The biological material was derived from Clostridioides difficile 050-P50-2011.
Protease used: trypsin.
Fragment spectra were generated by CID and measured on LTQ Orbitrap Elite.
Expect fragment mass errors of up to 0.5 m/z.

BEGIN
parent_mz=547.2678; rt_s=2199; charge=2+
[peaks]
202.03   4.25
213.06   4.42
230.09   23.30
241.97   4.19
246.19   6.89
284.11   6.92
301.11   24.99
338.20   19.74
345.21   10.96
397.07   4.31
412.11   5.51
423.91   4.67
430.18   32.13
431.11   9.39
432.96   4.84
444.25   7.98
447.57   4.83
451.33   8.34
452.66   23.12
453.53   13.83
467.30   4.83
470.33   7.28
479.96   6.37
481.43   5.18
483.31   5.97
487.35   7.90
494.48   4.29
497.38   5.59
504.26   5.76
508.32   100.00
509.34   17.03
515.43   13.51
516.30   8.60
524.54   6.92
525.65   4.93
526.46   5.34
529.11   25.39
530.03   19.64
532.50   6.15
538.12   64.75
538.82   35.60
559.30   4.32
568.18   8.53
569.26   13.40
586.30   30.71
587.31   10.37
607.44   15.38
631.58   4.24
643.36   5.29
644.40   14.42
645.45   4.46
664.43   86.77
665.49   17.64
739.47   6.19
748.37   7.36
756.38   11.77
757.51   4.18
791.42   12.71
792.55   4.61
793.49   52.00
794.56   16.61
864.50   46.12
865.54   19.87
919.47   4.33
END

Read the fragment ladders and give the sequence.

Precursor (2+) at m/z 547.2678: neutral mass 1092.521 Da.

y series | from C-terminus | start H2O + H+ (19.018):
y2 338.20: +319.18 = a gap (could be R + Y, in either order)
y3 451.33: +113.13 = L/I
y4 508.32: +56.99 = G
y5 607.44: +99.12 = V
y6 664.43: +56.99 = G
y7 793.49: +129.06 = E
y8 864.50: +71.01 = A
Gap from the last y ion to MH+: 229.03 = a gap (could be D + N, or K/Q + T, in either order)

b ions read from the N-terminal end; the starting point is a proton (1.007):
b2 230.09: +229.08 = a gap (could be D + N, or K/Q + T, in either order)
b3 301.11: +71.02 = A
b4 430.18: +129.07 = E
b5 487.35: +57.17 = G
b6 586.30: +98.95 = V
b7 643.36: +57.06 = G
b8 756.38: +113.02 = L/I
b9 919.47: +163.09 = Y
(MH+ - H2O) less the final b ion: 156.05 = R

These steps get as far as (229.08 Da)AEGVGLYR, leaving the gaps open. Mass does not tell L from I, so L stands for either.

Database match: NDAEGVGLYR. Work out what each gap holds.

229.08: ND, 229.070 by calculation
The peptide's calculated mass is 1092.520 Da.

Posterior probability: 0.99
Peak labels:
- y2+ +YR, 338.20
- y3+ +L, 451.33
- y4+ +G, 508.32
- y5+ +V, 607.44
- y6+ +G, 664.43
- y7+ +E, 793.49
- y8+ +A, 864.50
- y8++, 432.96
- b2+ +ND, 230.09
- b3+ +A, 301.11
- b4+ +E, 430.18
- b5+ +G, 487.35
- b6+ +V, 586.30
- b7+ +G, 643.36
- b8+ +L, 756.38
- b9+ +Y, 919.47
- b2-NH3+, 213.06
- b3-NH3+, 284.11
- b4-H2O+, 412.11
- b6-H2O+, 568.18
- b6-NH3+, 569.26
- a2+, 202.03
- parent-H2O++, 538.12
- b4+ iso1, 431.11
- y4+ iso1, 509.34
- b6+ iso1, 587.31
- y6+ iso1, 665.49
- b8+ iso1, 757.51
- y7+ iso1, 794.56
- y8+ iso1, 865.54